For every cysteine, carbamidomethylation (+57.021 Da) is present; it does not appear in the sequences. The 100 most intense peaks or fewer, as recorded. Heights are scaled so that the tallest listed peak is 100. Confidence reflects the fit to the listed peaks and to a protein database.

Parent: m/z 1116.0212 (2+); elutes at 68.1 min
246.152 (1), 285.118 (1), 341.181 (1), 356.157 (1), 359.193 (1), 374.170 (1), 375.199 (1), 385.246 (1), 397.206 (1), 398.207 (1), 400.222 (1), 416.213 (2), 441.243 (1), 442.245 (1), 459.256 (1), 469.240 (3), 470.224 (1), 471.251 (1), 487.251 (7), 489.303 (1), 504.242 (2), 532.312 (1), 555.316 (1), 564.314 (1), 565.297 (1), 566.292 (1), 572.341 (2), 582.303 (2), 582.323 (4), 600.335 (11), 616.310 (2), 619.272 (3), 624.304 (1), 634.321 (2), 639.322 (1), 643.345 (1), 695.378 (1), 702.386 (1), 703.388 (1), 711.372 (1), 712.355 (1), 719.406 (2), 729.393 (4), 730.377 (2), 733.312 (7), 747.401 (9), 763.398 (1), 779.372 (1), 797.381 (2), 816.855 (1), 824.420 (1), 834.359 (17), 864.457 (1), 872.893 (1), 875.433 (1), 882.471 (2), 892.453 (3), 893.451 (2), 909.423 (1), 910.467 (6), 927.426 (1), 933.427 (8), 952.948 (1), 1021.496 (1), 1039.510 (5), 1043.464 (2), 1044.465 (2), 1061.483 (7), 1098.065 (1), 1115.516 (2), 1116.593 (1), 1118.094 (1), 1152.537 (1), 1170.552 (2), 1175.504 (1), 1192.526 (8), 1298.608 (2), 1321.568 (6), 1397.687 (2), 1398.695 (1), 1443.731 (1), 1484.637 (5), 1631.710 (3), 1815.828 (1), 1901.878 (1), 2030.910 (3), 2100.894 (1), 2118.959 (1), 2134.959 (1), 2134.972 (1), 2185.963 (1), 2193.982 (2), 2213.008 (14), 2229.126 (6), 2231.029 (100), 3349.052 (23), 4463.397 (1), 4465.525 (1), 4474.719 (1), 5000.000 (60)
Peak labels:
y2: 246.152
y3: 375.199
b4: 416.213
b5: 487.251
b6: 600.335
b7: 747.401
b8: 910.467
b9: 1039.510
b10: 1170.552
b11: 1298.608
b12: 1397.687
b5-H2O: 469.240
b5-NH3: 470.224
b6-H2O: 582.323
b7-H2O: 729.393
b7-NH3: 730.377
b8-H2O: 892.453
b9-H2O: 1021.496
b10-H2O: 1152.537
a5: 459.256
a6: 572.341
a7: 719.406
a8: 882.471
b8-H2O isotope: 893.451
b12 isotope: 1398.695
Candidate: LSQSALFYEMQVTKDDEAR
Estimated confidence: 90%
Formula: C96H151N25O34S | Error: -13.3 ppm | Intensity explained: 19% | Bonds covered: 11 of 18 | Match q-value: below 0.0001 | From protein: Fucose isomerase (XAT740_LOCUS57766, A0A816FUG8) | Residues: 218-236 | Precursor neutral mass: 2230.028 Da | Order not shown by the fragments: L1-S4, T13-D16, A18-R19

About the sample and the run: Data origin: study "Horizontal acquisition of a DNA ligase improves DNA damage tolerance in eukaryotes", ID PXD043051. The origin of the sample is Adineta vaga. Digestion protease: trypsin. The mass spectrometer used for acquisition was timsTOF Pro.